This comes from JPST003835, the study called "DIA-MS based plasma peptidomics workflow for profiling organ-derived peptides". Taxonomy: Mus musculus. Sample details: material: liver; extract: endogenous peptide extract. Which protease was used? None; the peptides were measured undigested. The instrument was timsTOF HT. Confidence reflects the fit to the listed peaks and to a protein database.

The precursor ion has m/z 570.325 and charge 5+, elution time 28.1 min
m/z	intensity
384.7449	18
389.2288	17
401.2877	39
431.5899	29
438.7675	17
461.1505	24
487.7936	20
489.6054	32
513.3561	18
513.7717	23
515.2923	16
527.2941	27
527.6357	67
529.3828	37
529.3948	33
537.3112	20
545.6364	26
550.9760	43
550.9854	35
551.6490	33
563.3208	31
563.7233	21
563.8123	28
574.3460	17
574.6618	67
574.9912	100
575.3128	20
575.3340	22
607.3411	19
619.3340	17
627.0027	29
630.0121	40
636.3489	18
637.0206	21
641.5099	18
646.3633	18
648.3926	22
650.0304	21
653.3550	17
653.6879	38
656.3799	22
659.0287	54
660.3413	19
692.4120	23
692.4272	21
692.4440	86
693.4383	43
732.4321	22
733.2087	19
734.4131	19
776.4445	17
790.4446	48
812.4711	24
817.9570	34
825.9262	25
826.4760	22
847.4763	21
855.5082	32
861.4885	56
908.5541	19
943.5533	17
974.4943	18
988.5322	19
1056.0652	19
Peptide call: AIRHLRERGTEFLAAPSSYYKLLR - strong, 90%
Formula: C129H207N39O34 | Theoretical neutral mass: 2846.5668 Da | Explained intensity: 36% | Bonds covered: 10 of 23 | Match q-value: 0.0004 | Organism: Mus musculus | Precursor neutral mass: 2846.589 Da | Order not shown by the fragments: A1-E7, R8-F12, L22-R24
Ions assigned: {"b15+++ isotope": 574.9912, "y5+": 692.4440, "b15+++": 574.6618, "b15++": 861.4885, "b13++": 790.4446, "b14+++": 550.9760, "y3+": 401.2877, "y4+": 529.3828, "b12+++": 489.6054, "y6+": 855.5082, "y9++": 563.8123, "b13+++": 527.2941, "b18-NH3++": 988.5322, "b7++": 438.7675, "b5-NH3+": 574.3460, "y8++": 515.2923}